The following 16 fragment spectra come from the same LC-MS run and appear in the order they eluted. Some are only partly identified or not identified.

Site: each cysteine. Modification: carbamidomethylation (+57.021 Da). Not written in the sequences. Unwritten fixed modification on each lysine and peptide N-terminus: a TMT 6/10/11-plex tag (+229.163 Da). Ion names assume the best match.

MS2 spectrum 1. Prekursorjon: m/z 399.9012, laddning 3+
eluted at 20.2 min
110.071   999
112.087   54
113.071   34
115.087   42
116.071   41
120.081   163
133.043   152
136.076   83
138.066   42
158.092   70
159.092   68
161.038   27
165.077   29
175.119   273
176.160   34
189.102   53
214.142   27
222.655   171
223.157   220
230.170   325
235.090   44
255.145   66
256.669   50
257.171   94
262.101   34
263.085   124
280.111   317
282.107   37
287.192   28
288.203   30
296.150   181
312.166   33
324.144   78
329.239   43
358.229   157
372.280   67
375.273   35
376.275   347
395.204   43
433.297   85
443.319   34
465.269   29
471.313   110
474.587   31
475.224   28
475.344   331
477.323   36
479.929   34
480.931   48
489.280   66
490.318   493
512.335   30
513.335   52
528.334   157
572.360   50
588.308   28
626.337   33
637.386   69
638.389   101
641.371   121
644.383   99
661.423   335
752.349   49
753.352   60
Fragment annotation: y1 +R = 175.119; y2 +I = 288.203; y4 +NS = 489.280; y5 +H = 626.337; b1 +Q = 358.229; b2 +L = 471.313; b3 +T = 572.360; y1-NH3 = 158.092; a2 = 443.319; H immonium = 110.071; R-NH3 immonium = 112.087; whole tag = 230.170
Top hit: QLTHNSIR - very high

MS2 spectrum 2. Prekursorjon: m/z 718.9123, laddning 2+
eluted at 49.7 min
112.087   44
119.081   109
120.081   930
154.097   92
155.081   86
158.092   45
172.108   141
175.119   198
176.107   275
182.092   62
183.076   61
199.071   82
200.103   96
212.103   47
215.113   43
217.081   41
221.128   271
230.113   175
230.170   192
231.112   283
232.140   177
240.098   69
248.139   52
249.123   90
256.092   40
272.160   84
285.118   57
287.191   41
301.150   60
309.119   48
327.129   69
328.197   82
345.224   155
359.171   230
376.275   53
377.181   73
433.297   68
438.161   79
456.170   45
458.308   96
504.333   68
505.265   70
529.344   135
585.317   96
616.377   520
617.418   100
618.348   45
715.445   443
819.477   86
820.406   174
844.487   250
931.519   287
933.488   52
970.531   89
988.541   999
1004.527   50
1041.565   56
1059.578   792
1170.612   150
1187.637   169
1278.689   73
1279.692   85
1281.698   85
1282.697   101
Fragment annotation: y1 +K = 376.275; y2 +G = 433.297; y3 +A = 504.333; y4 +L = 617.418; y6 +SD = 819.477; b1 +G = 287.191; b3 +MS = 505.265; b4 +I = 618.348; b6 +SD = 820.406; b7 +L = 933.488; b8 +A = 1004.527; whole tag = 230.170
Top hit: GMSISDLAGK - high

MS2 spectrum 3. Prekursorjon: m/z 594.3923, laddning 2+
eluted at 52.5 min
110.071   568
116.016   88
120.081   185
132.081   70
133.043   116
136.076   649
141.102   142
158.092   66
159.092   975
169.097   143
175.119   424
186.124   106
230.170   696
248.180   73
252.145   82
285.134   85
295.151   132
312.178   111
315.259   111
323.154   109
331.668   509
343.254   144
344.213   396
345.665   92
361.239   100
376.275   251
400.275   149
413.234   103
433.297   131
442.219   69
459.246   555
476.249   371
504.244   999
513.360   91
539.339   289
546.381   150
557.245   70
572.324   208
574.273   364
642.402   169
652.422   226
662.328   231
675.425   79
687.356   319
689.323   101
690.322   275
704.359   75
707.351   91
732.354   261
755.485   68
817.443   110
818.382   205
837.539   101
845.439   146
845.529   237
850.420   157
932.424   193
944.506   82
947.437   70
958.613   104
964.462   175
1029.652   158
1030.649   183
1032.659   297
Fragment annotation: y1 +K = 376.275; y2 +G = 433.297; y3 +L = 546.381; y4 +E = 675.425; y6 +GL = 845.529; b1 +L = 343.254; b2 +G = 400.275; b3 +L = 513.360; b4 +E = 642.402; b5 +L = 755.485; a1 = 315.259; whole tag = 230.170
Top hit: LGLELGK - high
Another precursor seems to contribute: NCWQNYLDFHR [z=3] - y1 = 175.119; y2 = 312.178; y3 = 459.246; b2 = 504.244; y4 = 574.273; y5 = 687.356; b3 = 690.322; b4 = 818.382; y6 = 850.420; b5 = 932.424; y7 = 964.462

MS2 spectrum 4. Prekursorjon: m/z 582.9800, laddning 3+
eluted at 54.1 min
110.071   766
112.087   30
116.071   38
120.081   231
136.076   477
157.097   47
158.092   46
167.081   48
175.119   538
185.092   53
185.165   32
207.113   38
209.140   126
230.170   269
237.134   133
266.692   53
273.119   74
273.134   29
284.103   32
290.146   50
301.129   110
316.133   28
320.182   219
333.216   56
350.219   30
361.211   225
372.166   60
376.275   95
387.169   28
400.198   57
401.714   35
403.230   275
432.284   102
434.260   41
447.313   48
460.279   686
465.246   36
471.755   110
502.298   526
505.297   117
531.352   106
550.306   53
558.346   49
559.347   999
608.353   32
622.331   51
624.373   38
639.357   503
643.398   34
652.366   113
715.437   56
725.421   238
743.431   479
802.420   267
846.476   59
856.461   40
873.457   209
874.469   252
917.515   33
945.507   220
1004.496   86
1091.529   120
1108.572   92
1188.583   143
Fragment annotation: y1 +R = 175.119; y2 +D = 290.146; y3 +I = 403.230; y4 +V = 502.298; y5 +H = 639.357; y5^2+ = 320.182; y6 +Y = 802.420; y6^2+ = 401.714; y7 +A = 873.457; y8 +M = 1004.496; y9 +S = 1091.529; y10 +P = 1188.583; b1 +M = 361.211; b2 +V = 460.279; b3 +V = 559.347; b5 +PS = 743.431; b6 +M = 874.469; b7 +A = 945.507; b8 +Y = 1108.572; y1-NH3 = 158.092; y2-NH3 = 273.119; y5-NH3 = 622.331; b5-H2O = 725.421; b6-H2O = 856.461; a1 = 333.216; a2 = 432.284; a3 = 531.352; a5 = 715.437; a6 = 846.476; a7 = 917.515; internal-PS-CO = 157.097; internal-PS-H2O = 167.081; internal-PS = 185.092; internal-HV-CO = 209.140; internal-HV = 237.134; internal-YH-CO = 273.134; internal-YH = 301.129; internal-PSM = 316.133; internal-HVI = 350.219; internal-AYH = 372.166; internal-PSMA = 387.169; internal-YHV = 400.198; internal-HVID = 465.246; H immonium = 110.071; R-NH3 immonium = 112.087; Y immonium = 136.076; whole tag = 230.170
Top hit: MVVPSMAYHVIDR - very high

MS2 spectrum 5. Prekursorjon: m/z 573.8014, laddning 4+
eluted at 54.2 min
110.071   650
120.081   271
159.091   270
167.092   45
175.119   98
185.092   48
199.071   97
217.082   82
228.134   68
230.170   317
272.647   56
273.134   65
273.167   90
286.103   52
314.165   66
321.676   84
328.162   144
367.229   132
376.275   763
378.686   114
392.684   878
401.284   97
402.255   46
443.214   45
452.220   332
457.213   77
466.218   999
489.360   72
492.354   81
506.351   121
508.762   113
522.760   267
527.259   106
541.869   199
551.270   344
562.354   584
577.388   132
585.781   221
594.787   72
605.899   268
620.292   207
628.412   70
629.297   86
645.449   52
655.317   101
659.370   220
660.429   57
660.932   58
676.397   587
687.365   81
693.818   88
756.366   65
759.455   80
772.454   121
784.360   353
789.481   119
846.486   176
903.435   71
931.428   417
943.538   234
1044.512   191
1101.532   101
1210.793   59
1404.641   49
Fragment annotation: y1 +K = 376.275; y2 +W = 562.354; y3 +N = 676.397; y4 +I = 789.481; b1 +H = 367.229; b2 +C = 527.259; b3 +Q = 655.317; b3^2+ = 328.162; b4 +E = 784.360; b4^2+ = 392.684; b5 +F = 931.428; b5^2+ = 466.218; b6 +L = 1044.512; b6^2+ = 522.760; b7 +G = 1101.532; b7^2+ = 551.270; b8^2+ +S = 594.787; b10 +SE = 1404.641; y2-NH3^2+ = 273.167; y3-NH3 = 659.370; y4-NH3 = 772.454; b5-H2O^2+ = 457.213; b8-H2O^2+ = 585.781; b9-H2O^2+ = 629.297; b10-H2O^2+ = 693.818; a4 = 756.366; a5 = 903.435; internal-SE-H2O = 199.071; internal-SE = 217.082; internal-IN = 228.134; H immonium = 110.071; F immonium = 120.081; W immonium = 159.091; whole tag = 230.170
Top hit: HCQEFLGSSEVINWK - very high

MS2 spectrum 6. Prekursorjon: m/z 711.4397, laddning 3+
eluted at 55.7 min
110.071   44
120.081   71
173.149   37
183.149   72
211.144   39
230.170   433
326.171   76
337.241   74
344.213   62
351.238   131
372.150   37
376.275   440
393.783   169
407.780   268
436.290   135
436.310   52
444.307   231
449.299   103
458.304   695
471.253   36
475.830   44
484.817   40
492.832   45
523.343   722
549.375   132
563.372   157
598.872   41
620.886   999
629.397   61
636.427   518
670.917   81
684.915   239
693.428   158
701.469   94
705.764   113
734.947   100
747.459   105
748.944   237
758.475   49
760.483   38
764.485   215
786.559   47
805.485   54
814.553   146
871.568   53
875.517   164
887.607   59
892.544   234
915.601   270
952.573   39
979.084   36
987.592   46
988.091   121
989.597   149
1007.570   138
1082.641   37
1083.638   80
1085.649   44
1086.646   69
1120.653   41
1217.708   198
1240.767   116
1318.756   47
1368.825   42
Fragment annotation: y1 +K = 376.275; y2 +F = 523.343; y3 +L = 636.427; y4 +Q = 764.485; y5 +Q = 892.544; y6 +D = 1007.570; y7 +L = 1120.653; y8 +P = 1217.708; y9 +T = 1318.756; b1 +N = 344.213; b2 +K = 701.469; b2^2+ = 351.238; b3 +L = 814.553; b3^2+ = 407.780; b4 +T = 915.601; b4^2+ = 458.304; b6^2+ +PL = 563.372; b7 +D = 1240.767; b7^2+ = 620.886; b8 +Q = 1368.825; b8^2+ = 684.915; b9^2+ +Q = 748.944; b10^2+ +L = 805.485; y4-NH3 = 747.459; y5-NH3 = 875.517; b4-H2O^2+ = 449.299; a3 = 786.559; a4 = 887.607; prec-NH3^3+ = 705.764; internal-PL-CO = 183.149; internal-PL = 211.144; internal-PLD = 326.171; internal-DQQ = 372.150; F immonium = 120.081; whole tag = 230.170
Top hit: NKLTPLDQQLFK - very high

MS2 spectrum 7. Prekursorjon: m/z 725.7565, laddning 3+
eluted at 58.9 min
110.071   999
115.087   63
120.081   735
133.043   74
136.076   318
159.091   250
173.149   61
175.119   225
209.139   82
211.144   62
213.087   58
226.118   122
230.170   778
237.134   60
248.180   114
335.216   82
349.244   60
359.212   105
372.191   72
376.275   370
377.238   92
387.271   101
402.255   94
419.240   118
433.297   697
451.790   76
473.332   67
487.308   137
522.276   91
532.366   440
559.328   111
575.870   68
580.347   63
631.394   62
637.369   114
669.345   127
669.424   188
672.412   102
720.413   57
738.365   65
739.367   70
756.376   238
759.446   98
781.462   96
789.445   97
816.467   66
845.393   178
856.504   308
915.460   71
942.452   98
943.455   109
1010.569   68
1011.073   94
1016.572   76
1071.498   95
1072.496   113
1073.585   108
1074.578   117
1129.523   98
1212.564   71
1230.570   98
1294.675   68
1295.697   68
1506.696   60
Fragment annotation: y1 +R = 175.119; y3 +LV = 387.271; y7 = 789.445; y9 +NL = 1016.572; b3^2+ +SKE = 402.255; b4^2+ +V = 451.790; b5^2+ +A = 487.308; b6^2+ +W = 580.347; b7^2+ +N = 637.369; W immonium = 159.091; whole tag = 230.170
Top hit: SKEVAWNLTSVDLVR - high
Another precursor seems to contribute: EYFSWEGTFQHVGK [z=3] - y1 = 376.275; y2 = 433.297; b2 = 522.276; y3 = 532.366; b3 = 669.345; y4 = 669.424; b4 = 756.376; b5 = 942.452; b6 = 1071.498

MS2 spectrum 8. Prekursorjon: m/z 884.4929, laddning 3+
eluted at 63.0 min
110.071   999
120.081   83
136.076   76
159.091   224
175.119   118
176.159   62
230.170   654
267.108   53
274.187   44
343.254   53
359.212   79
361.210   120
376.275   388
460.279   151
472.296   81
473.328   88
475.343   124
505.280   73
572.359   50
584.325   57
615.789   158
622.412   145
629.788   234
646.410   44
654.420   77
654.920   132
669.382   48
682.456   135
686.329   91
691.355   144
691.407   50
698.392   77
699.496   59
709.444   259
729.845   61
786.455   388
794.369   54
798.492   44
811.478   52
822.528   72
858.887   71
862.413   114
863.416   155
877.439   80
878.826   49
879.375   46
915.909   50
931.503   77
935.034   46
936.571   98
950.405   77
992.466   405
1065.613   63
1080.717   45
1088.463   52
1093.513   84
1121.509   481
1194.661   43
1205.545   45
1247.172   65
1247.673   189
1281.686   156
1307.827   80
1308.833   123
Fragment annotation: y1 +K = 376.275; y3 +WE = 691.407; b14^2+ = 931.503; prec-NH3^3+ = 878.826; F immonium = 120.081; W immonium = 159.091; whole tag = 230.170
Top hit: AGGAVSGEEKQFLEVWEK - low

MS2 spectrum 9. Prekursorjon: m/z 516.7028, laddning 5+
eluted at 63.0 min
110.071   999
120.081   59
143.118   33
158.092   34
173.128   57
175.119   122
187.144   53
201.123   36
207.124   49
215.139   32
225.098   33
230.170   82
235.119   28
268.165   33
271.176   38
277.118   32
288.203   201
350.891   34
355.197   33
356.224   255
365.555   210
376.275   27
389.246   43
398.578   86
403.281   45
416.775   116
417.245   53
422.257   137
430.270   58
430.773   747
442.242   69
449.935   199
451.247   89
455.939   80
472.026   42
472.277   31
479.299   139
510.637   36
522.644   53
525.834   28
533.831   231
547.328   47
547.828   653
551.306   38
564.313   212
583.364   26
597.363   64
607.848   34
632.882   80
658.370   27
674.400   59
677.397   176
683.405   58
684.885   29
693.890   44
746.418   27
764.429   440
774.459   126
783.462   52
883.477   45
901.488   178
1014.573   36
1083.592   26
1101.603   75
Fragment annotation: y1 +R = 175.119; y2 +L = 288.203; y3 +E = 417.245; y4 +F = 564.313; y5 +L = 677.397; y6 +S = 764.429; y7 +H = 901.488; y7^2+ = 451.247; y8 +L = 1014.573; y9 +S = 1101.603; y9^2+ = 551.306; y10^2+ +L = 607.848; y11^2+ +T = 658.370; y12^2+ +A = 693.890; b3^2+ +WSK = 430.773; b4^2+ +P = 479.299; b5^2+ +H = 547.828; b5^3+ = 365.555; b6^2+ +V = 597.363; b6^3+ = 398.578; b7^2+ +A = 632.882; b7^3+ = 422.257; b8^2+ +T = 683.405; b8^3+ = 455.939; b10^2+ +LS = 783.462; b10^3+ = 522.644; y1-NH3 = 158.092; y2-NH3 = 271.176; y6-H2O = 746.418; y7-H2O = 883.477; y7-H2O^2+ = 442.242; y9-H2O = 1083.592; y12-H2O^2+ = 684.885; b8-H2O^2+ = 674.400; b10-H2O^2+ = 774.459; internal-LS-CO = 173.128; internal-TL-CO = 187.144; internal-LS = 201.123; internal-PH-CO = 207.124; internal-TL = 215.139; internal-HS = 225.098; internal-PH = 235.119; internal-FE = 277.118; H immonium = 110.071; F immonium = 120.081; whole tag = 230.170
Top hit: WSKPHVATLSLHSLFELR - very high

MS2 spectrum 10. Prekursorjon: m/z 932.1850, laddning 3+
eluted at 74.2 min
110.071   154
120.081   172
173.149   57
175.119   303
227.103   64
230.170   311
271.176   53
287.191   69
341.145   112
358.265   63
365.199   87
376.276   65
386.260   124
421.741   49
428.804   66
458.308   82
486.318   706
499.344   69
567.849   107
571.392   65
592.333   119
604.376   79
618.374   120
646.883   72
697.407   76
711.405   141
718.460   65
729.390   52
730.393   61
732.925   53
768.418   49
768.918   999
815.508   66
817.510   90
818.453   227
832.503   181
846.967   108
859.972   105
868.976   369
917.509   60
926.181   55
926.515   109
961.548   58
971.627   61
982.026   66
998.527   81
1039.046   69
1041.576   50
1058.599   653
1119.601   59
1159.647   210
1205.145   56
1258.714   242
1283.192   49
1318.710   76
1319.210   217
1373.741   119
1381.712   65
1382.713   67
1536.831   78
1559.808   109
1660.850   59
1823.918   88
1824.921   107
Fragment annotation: y1 +R = 175.119; y4 +AVL = 458.308; y5 +L = 571.392; y6 +F = 718.460; y7 +N = 832.503; y8 +E = 961.548; y9 +P = 1058.599; y10 +T = 1159.647; y11 +V = 1258.714; y12 +D = 1373.741; y14 +GE = 1559.808; y15 +T = 1660.850; y16 +Y = 1823.918; y19^2+ +LKD = 1205.145; b1 +G = 287.191; b2 +V = 386.260; b3 +L = 499.344; b4^2+ +K = 428.804; b5 +D = 971.627; b5^2+ = 486.318; b6^2+ +Y = 567.849; b7^2+ +T = 618.374; b8^2+ +G = 646.883; b9^2+ +E = 711.405; b10 +D = 1536.831; b10^2+ = 768.918; b11^2+ +V = 818.453; b12^2+ +T = 868.976; b13^2+ +P = 917.509; b14^2+ +E = 982.026; b15^2+ +N = 1039.046; y2-NH3 = 271.176; y9-NH3 = 1041.576; b12-H2O^2+ = 859.972; a2 = 358.265; prec-H2O^3+ = 926.181; prec-NH3^3+ = 926.515; internal-PE = 227.103; internal-PEN = 341.145; F immonium = 120.081; whole tag = 230.170; y16 isotope = 1824.921
Top hit: GVLKDYTGEDVTPENFLAVLR - very high

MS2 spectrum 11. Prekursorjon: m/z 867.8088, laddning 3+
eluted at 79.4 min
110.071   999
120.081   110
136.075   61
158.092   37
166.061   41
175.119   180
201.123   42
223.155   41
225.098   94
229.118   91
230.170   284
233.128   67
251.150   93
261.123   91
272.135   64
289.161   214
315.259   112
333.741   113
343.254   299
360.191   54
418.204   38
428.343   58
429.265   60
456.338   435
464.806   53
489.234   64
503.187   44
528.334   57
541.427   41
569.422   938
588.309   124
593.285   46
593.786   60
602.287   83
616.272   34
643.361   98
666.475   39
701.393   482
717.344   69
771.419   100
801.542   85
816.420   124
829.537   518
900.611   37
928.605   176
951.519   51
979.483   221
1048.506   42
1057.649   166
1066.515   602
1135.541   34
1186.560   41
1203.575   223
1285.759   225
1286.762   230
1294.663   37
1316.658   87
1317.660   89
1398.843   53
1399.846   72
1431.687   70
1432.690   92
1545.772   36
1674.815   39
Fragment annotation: y1 +R = 175.119; y2 +N = 289.161; y3 +E = 418.204; y5 +GI = 588.309; y6 +L = 701.393; y7 +D = 816.420; y8 +Y = 979.483; y9 +S = 1066.515; y10 +H = 1203.575; y10^2+ = 602.287; y11 +L = 1316.658; y12 +D = 1431.687; b1 +L = 343.254; b2 +I = 456.338; b3 +L = 569.422; b4 +P = 666.475; b5 +Y = 829.537; b6 +V = 928.605; b7 +E = 1057.649; b9 +LD = 1285.759; b10 +L = 1398.843; y1-NH3 = 158.092; y2-NH3 = 272.135; y9-H2O = 1048.506; y10-H2O^2+ = 593.285; a1 = 315.259; a2 = 428.343; a3 = 541.427; a5 = 801.542; a6 = 900.611; internal-VE-CO = 201.123; internal-LH-CO = 223.155; internal-HS = 225.098; internal-VE = 229.118; internal-PY-CO = 233.128; internal-LH = 251.150; internal-PY = 261.123; internal-PYV = 360.191; internal-PYVE = 489.234; internal-HSYD = 503.187; internal-PYVELD = 717.344; H immonium = 110.071; Y immonium = 136.075; whole tag = 230.170; y10-H2O^2+ isotope = 593.786; b9 isotope = 1286.762; y11 isotope = 1317.660; b10 isotope = 1399.846; y12 isotope = 1432.690
Top hit: LILPYVELDLHSYDLGIENR - very high

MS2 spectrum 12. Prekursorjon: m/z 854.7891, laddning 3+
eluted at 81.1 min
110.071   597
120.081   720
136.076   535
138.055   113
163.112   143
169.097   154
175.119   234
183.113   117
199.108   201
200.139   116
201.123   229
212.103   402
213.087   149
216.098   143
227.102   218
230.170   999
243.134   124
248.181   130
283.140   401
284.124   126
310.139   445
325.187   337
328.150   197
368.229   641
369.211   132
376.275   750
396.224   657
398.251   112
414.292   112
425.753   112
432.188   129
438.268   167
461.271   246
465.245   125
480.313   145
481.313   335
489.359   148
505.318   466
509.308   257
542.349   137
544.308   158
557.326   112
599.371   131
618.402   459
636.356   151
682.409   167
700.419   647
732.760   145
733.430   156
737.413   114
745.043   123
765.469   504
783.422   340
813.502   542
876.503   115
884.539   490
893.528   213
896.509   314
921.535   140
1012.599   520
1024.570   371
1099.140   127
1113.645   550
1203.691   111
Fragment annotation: y1 +R = 175.119; b4 = 737.413; b4^2+ = 369.211; b5^2+ +L = 425.753; b6 +A = 921.535; b6^2+ = 461.271; b8-H2O^2+ = 544.308; H immonium = 110.071; F immonium = 120.081; Y immonium = 136.076; whole tag = 230.170
Top hit: QLHELAPSIFFYLVDAEQGR - low

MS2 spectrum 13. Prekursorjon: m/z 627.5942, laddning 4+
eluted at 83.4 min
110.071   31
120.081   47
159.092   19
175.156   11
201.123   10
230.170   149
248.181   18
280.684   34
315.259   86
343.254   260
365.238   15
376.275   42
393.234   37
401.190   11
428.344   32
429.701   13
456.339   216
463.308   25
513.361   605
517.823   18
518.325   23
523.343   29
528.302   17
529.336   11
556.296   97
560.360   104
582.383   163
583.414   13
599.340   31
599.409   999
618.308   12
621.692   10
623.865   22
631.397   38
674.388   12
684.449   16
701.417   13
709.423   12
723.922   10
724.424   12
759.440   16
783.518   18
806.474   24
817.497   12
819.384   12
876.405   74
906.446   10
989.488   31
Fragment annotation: y1 +K = 376.275; y2 +S = 463.308; y3 +P = 560.360; y3^2+ = 280.684; y4 +A = 631.397; y6 +SV = 817.497; b3 +DSW = 618.308; b5 +NS = 819.384; b6 +G = 876.405; b7 +I = 989.488; W immonium = 159.092; whole tag = 230.170
Top hit: DSWNSGIISVMSALSVAPSK - high

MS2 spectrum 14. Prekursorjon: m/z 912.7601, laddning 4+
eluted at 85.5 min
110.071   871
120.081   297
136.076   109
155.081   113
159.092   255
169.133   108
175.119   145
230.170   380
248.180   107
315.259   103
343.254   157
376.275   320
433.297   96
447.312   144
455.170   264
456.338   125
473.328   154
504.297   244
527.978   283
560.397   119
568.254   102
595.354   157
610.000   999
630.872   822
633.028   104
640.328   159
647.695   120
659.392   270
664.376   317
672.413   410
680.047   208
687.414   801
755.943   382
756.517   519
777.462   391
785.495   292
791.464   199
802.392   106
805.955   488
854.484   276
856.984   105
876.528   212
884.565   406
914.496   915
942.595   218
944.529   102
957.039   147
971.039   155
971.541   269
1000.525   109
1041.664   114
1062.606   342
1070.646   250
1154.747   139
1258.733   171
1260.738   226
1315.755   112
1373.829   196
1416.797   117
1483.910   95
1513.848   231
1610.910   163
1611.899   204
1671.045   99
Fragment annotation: y1 +R = 175.119; y6 = 664.376; y7 +L = 777.462; y8 +V = 876.528; y9 +W = 1062.606; y11 +PV = 1258.733; y12 +G = 1315.755; y13 +T = 1416.797; y14 +P = 1513.848; y15 +P = 1610.910; y15^2+ = 805.955; y16^2+ +P = 854.484; b6^2+ = 595.354; b7 +A = 1260.738; b7^2+ = 630.872; b8 +L = 1373.829; b8^2+ = 687.414; b9^2+ +H = 755.943; b9^3+ = 504.297; b10^2+ +A = 791.464; b10^3+ = 527.978; b11^2+ +M = 856.984; b12^2+ +D = 914.496; b12^3+ = 610.000; b13^2+ +I = 971.039; b13^3+ = 647.695; b14^3+ +P = 680.047; internal-GP = 155.081; internal-HAMD = 455.170; H immonium = 110.071; F immonium = 120.081; W immonium = 159.092; whole tag = 230.170; b13^2+ isotope = 971.541; y15 isotope = 1611.899
Top hit: DKLCTLALHAMDIPPPTGPVWVLGATFIR - very high
Another precursor seems to contribute: ILTDIVWPVIAK [z=2] - y1 = 376.275; y2 = 447.312; b2 = 456.338; y3 = 560.397; b4 = 672.413; y5 = 756.517; b5 = 785.495; b6 = 884.565; y6 = 942.595; y7 = 1041.664; b7 = 1070.646; y8 = 1154.747; y11 = 1483.910

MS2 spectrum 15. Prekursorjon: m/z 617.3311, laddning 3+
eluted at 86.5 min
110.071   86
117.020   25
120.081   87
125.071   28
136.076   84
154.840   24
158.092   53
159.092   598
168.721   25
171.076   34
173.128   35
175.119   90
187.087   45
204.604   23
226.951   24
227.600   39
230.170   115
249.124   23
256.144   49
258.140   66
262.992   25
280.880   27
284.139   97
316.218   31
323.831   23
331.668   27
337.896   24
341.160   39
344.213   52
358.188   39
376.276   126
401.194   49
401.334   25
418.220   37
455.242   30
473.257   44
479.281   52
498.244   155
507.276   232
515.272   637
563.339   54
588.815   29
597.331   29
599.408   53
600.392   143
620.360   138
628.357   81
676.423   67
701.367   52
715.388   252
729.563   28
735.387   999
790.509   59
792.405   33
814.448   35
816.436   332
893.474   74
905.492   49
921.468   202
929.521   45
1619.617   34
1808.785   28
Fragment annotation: y1 +R = 175.119; y3 +WG = 418.220; y4 +P = 515.272; y4^2+ = 258.140; y5 +I = 628.357; y6 +S = 715.388; y7 +T = 816.436; y8 +L = 929.521; b1 +N = 344.213; b2 +Y = 507.276; b3 +L = 620.360; b4 +D = 735.387; b5 +W = 921.468; y1-NH3 = 158.092; y3-NH3 = 401.194; y4-NH3 = 498.244; a1 = 316.218; a2 = 479.281; a5 = 893.474; internal-PW-CO = 256.144; internal-PW = 284.139; internal-PWG = 341.160; Y immonium = 136.076; W immonium = 159.092; whole tag = 230.170
Top hit: NYLDWLTSIPWGR - very high

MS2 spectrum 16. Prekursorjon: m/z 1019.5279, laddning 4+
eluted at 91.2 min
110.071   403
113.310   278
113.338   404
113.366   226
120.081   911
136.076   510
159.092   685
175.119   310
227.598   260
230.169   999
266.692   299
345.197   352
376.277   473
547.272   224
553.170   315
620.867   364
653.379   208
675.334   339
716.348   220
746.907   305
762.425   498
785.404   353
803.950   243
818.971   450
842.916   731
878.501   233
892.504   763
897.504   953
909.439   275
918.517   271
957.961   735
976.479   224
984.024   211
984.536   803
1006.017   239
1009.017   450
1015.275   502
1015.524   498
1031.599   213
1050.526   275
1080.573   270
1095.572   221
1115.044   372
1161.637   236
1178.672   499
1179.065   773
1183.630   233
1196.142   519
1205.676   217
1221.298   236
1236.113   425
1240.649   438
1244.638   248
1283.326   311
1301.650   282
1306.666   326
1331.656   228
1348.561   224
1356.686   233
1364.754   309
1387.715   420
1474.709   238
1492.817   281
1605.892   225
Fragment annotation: y1 +R = 175.119; y2^2+ +K = 266.692; y5 +QEE = 918.517; y6 +L = 1031.599; y7 +F = 1178.672; y8 +W = 1364.754; y9 +Q = 1492.817; y9^2+ = 746.907; y10 +L = 1605.892; y17^2+ = 1196.142; b1 +D = 345.197; b3 +AM = 547.272; b4 +Q = 675.334; b6 +YA = 909.439; b10^2+ = 785.404; b11^2+ +D = 842.916; b13^2+ +TE = 957.961; b17^2+ = 1179.065; y7-NH3 = 1161.637; y18-H2O^2+ = 1244.638; prec-NH3^4+ = 1015.275; F immonium = 120.081; Y immonium = 136.076; W immonium = 159.092; whole tag = 230.169; prec-NH3^4+ isotope = 1015.524
Top hit: DAMQYASESKDTELAEELLQWFLQEEKR - very high

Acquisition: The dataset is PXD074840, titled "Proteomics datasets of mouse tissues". Species: Mus musculus. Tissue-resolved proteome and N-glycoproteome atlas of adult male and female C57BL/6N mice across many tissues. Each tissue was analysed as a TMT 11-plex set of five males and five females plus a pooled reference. Sample details: strain: C57BL/6N; sex: male and female mixed in TMT set. The sample was digested using trypsin. Acquisition: HCD on Orbitrap Exploris 240.